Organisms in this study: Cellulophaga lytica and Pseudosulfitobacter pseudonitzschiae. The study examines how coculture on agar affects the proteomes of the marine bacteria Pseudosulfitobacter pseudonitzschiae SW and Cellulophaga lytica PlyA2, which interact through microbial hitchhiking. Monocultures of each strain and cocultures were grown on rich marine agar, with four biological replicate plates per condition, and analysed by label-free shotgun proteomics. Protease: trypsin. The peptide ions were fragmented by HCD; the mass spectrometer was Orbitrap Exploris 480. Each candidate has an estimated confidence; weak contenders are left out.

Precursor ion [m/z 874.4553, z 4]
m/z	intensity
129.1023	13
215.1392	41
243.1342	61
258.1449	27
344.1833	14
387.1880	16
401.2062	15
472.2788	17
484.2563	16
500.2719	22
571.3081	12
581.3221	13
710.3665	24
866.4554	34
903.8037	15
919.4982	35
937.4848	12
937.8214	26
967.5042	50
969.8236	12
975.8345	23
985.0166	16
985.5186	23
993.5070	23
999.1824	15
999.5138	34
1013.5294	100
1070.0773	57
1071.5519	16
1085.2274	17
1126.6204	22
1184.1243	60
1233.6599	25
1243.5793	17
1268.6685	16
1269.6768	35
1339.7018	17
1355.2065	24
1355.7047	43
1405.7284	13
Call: IETGVANTGDAVDIIGMGAEKLASTITGVEMFRK, 99%
Modifications: none | Chemical formula: C150H252N40O51S2 | Calculated monoisotopic mass: 3493.7797 Da | Matched intensity: 88% | Cleavages seen: 20 of 33 | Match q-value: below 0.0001 | Source protein: Elongation factor Tu (tuf, F0RA37) | Protein positions: 232-265 | Neutral mass: 3493.792 Da
Fragment ions:
129.1023	13	y(1)-H2O
215.1392	41	a(2)
243.1342	61	b(2)
258.1449	27	int EK
344.1833	14	b(3)
387.1880	16	int ETGV
401.2062	15	b(4)
472.2788	17	a(5)
484.2563	16	y(8)^2+
500.2719	22	b(5)
571.3081	12	b(6)
581.3221	13	y(4)
710.3665	24	y(5)
866.4554	34	y(7)
903.8037	15	y(26)^3+
919.4982	35	y(17)^2+
937.4848	12	y(27)^3+
937.8214	26	y(27)^3+ iso1
967.5042	50	y(8)
969.8236	12	n/a
975.8345	23	n/a
985.0166	16	y(18)^2+
985.5186	23	y(18)^2+ iso1
993.5070	23	n/a
999.1824	15	y(29)^3+
999.5138	34	y(29)^3+ iso1
1013.5294	100	y(19)^2+
1070.0773	57	y(20)^2+
1071.5519	16	n/a
1085.2274	17	n/a
1126.6204	22	y(21)^2+
1184.1243	60	y(22)^2+
1233.6599	25	y(23)^2+
1243.5793	17	b(13)
1268.6685	16	y(11)
1269.6768	35	n/a
1339.7018	17	y(12)
1355.2065	24	y(26)^2+
1355.7047	43	y(26)^2+ iso1
1405.7284	13	y(27)^2+